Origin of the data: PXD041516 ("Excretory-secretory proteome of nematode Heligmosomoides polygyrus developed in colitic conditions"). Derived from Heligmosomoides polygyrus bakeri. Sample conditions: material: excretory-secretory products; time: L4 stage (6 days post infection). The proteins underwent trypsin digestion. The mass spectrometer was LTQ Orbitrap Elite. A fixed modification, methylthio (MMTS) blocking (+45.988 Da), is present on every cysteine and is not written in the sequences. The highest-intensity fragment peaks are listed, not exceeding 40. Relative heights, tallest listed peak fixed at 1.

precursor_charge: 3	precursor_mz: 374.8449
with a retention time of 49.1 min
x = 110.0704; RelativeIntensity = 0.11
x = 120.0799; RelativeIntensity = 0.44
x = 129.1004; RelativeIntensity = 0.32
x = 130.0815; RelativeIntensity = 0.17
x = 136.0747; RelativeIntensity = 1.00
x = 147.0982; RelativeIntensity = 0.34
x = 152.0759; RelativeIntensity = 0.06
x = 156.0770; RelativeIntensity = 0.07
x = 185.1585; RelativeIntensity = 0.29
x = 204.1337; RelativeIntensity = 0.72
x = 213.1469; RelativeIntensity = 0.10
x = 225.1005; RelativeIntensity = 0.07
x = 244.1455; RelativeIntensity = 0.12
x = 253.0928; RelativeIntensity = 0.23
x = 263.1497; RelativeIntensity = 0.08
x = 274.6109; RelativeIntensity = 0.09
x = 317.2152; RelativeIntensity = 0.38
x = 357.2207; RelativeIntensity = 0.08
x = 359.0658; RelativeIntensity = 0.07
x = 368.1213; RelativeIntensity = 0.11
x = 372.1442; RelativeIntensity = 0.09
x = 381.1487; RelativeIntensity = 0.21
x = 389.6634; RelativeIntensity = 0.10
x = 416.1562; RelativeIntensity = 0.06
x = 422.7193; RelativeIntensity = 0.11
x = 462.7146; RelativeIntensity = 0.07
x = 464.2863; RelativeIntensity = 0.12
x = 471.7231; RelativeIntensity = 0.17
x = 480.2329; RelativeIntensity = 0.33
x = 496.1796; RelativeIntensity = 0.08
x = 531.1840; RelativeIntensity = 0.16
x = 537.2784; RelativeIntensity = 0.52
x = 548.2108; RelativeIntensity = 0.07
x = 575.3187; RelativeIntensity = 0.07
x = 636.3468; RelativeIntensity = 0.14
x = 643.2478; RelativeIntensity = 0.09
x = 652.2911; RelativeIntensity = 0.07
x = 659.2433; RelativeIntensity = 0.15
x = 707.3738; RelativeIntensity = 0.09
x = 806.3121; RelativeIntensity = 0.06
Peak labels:
204.1337  y2+ +GK
317.2152  y3+ +L
464.2863  y4+ +F
707.3738  y6+ +DQ
422.7193  y7++ +H
480.2329  y8++ +D
416.1562  b3+ +YDH
531.1840  b4+ +D
659.2433  b5+ +Q
806.3121  b6+ +F
575.3187  y5-NH3+
471.7231  y8-NH3++
225.1005  int DH-CO
253.0928  int DH
368.1213  int DHD
381.1487  int HDQ
496.1796  int DHDQ
110.0704  imm(H)
120.0799  imm(F)
136.0747  imm(Y)
What it could be:
  YDHDQFLGK	99%
PTMs: none; Chemical formula: C51H71N13O16; Theoretical neutral mass: 1121.5142 Da; Mass error: -1.2 ppm; Intensity explained: 61%; Bonds covered: 7 of 8; Source protein: Reticulocalbin-3 (HPBE_LOCUS7240, A0A183FJM4); Neutral mass: 1121.513 Da; Residues the ladder does not order: G8-K9